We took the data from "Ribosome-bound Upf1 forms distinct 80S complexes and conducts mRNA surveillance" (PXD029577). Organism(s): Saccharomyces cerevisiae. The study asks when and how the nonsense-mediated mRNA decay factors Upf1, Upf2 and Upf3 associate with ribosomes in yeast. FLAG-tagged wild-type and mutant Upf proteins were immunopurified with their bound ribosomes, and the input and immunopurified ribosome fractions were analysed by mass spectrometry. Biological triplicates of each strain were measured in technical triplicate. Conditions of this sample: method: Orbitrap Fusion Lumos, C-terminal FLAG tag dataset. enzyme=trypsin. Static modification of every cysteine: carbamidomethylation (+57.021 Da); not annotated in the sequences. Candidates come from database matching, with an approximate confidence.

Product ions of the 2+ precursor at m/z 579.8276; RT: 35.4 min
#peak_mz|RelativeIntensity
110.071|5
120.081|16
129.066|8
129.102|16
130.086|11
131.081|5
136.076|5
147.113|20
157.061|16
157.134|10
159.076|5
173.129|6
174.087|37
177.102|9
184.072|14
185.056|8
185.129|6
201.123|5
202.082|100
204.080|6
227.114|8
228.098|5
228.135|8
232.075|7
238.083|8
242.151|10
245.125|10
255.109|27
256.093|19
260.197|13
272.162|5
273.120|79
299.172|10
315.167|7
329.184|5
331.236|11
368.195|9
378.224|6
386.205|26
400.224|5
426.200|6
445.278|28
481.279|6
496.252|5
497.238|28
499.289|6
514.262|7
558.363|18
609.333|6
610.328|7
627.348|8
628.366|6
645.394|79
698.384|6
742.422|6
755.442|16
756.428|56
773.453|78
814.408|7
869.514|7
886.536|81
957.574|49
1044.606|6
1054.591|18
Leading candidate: NSALQSLNALK [high]
Chemical formula: C49H87N15O17
Bond coverage: 10 of 10
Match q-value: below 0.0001
Protein's organism: Saccharomyces cerevisiae
Precursor neutral mass: 1157.641 Da
Labelled peaks: 129.102 [y1-H2O], 130.086 [y1-NH3], 131.081 [internal-SA-CO], 147.113 [y1], 157.134 [internal-AL-CO], 159.076 [internal-SA], 173.129 [internal-SL-CO], 174.087 [a2], 184.072 [b2-H2O], 185.056 [b2-NH3], 185.129 [internal-AL], 201.123 [internal-SL], 202.082 [b2], 228.135 [internal-LN], 242.151 [internal-LQ], 245.125 [a3], 255.109 [b3-H2O], 256.093 [b3-NH3], 260.197 [y2], 272.162 [internal-SAL], 273.120 [b3], 299.172 [internal-LNA], 315.167 [internal-SLN], 329.184 [internal-LQS], 331.236 [y3], 368.195 [b4-H2O], 378.224 [y7-H2O++], 386.205 [b4], 445.278 [y4], 496.252 [b5-H2O], 497.238 [b5-NH3], 514.262 [b5], 558.363 [y5], 628.366 [y6-NH3], 645.394 [y6], 755.442 [y7-H2O], 756.428 [y7-NH3], 773.453 [y7], 869.514 [y8-NH3], 886.536 [y8], 957.574 [y9], 1044.606 [y10]